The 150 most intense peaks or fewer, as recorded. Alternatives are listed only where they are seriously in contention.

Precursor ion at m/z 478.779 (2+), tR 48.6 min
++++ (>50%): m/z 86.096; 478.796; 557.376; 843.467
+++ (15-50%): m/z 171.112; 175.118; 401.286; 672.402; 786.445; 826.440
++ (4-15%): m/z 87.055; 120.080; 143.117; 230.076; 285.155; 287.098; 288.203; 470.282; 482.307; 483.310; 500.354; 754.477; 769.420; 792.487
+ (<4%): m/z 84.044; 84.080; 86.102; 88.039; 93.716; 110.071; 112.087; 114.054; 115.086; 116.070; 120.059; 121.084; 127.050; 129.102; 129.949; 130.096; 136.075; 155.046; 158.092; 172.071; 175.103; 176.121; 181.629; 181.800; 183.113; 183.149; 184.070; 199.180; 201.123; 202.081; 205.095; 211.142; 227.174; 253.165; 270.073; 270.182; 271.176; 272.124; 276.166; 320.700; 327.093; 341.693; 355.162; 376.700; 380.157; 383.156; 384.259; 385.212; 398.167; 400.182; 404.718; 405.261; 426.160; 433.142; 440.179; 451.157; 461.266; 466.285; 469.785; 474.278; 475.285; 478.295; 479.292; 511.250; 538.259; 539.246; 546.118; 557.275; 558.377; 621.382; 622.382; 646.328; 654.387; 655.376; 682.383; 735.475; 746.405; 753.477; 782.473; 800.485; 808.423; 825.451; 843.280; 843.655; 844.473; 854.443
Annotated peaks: 175.118 y1; 288.203 y2; 401.286 y3; 500.354 y4; 557.376 y5; 672.402 y6; 786.445 y7; 843.467 y8; 171.112 b2; 285.155 b3; 400.182 b4; 158.092 y1-NH3; 271.176 y2-NH3; 384.259 y3-NH3; 654.387 y6-H2O; 655.376 y6-NH3; 769.420 y7-NH3; 385.212 y7-NH3 2+; 825.451 y8-H2O; 826.440 y8-NH3; 383.156 b4-NH3; 440.179 b5-NH3; 538.259 b6-H2O; 539.246 b6-NH3; 143.117 a2; 172.071 internal-GN; 199.180 internal-LL-CO; 202.081 internal-ND-CO; 227.174 internal-LL; 230.076 internal-ND; 270.182 internal-GVL; 272.124 internal-DGV; 287.098 internal-GND; 86.096 immonium L/I; 87.055 immonium N; 88.039 immonium D; 112.087 immonium R-NH3; 176.121 y1 iso1; 558.377 y5 iso1; 844.473 y8 iso1
Candidate: LGNDGVLLR
P(correct): 0.99
Modifications: none
Formula: C41H73N13O13
Explained intensity: 63%
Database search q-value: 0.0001
Termini: one end was not made by the enzyme
Order taken from the database: none

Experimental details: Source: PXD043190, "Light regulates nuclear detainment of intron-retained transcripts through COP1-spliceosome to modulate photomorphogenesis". The sample was obtained from Arabidopsis thaliana. Experimental condition: genotype: DCS3 overexpression (HA tag); treatment: immunoprecipitation bait DCS3 (HA tag). The proteins had been digested by trypsin. Acquisition: HCD on Orbitrap Fusion.